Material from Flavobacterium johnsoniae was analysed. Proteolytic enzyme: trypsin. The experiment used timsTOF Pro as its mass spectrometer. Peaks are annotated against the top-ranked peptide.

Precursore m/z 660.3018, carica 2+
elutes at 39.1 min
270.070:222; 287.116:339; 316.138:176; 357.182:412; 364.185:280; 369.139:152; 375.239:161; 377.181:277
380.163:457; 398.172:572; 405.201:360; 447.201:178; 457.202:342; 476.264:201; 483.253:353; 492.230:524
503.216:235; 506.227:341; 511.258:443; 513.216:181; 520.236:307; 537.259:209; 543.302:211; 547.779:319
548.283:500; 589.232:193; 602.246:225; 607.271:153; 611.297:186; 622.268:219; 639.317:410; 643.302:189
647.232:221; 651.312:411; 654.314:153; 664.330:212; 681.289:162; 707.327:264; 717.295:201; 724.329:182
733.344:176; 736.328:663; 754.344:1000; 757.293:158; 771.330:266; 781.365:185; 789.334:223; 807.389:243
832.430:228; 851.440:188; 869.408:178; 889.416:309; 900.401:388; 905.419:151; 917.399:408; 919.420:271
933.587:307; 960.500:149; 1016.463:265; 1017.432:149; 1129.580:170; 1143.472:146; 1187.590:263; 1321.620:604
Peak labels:
m/z 377.181: int YVN
m/z 380.163: b3-H2O
m/z 398.172: b3
m/z 506.227: int QDYV
m/z 511.258: b4
m/z 639.317: b5
m/z 681.289: y6
m/z 736.328: b6-H2O
m/z 754.344: b6
m/z 889.416: a7
m/z 917.399: b7
m/z 1016.463: b8
First choice: FSYLQDYVNNG
P(correct): 99%
Modifications: none; Elemental formula: C60H82N14O20; Calculated mass: 1318.5830 Da; Cleavages seen: 6 of 10